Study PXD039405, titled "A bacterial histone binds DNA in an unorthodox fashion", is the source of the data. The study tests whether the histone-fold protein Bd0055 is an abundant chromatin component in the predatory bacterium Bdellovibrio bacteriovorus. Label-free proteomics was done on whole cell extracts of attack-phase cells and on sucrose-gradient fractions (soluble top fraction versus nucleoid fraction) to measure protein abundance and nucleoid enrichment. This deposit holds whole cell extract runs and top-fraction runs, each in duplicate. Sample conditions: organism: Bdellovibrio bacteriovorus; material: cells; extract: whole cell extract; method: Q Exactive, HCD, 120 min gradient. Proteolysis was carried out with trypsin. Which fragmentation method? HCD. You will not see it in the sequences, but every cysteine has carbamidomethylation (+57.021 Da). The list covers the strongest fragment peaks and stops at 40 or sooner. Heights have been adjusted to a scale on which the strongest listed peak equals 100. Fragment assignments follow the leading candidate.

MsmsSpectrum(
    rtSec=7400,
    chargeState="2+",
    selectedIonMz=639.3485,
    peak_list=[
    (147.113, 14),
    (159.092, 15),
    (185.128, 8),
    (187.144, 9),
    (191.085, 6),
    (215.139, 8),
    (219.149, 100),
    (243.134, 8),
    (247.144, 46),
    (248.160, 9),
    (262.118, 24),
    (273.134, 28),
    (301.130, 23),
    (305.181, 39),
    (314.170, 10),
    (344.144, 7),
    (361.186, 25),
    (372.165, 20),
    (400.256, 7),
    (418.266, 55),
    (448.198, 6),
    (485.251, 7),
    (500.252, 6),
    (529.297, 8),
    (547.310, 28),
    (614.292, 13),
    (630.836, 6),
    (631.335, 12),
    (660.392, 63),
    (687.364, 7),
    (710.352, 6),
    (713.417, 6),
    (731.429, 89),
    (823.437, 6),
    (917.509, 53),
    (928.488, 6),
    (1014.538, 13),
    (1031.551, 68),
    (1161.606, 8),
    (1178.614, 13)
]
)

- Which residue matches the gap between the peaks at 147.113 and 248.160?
  The match is threonine (T): gap 101.047, residue mass 101.048.

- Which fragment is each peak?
  y1	147.113
imm. W	159.092
internal AL	185.128
internal LE-CO	215.139
a2	219.149
internal LE	243.134
b2	247.144
y2	248.160
internal FN	262.118
internal NW-CO	273.134
internal NW	301.130
y3	305.181
internal ALE	314.170
b3	361.186
internal NWA	372.165
y4-H2O	400.256
y4	418.266
internal FNW	448.198
internal NWAL	485.251
internal WALE	500.252
y5-H2O	529.297
y5	547.310
precursor-NH3²⁺	630.836
y6	660.392
y7-H2O	713.417
y7	731.429
y8	917.509
y9	1031.551
y10	1178.614

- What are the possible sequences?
  VFNWALEIGTK
Confidence: 99%

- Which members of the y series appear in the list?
  y1, y2, y3, y4, y5, y6, y7, y8, y9 and y10.

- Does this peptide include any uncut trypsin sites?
  No.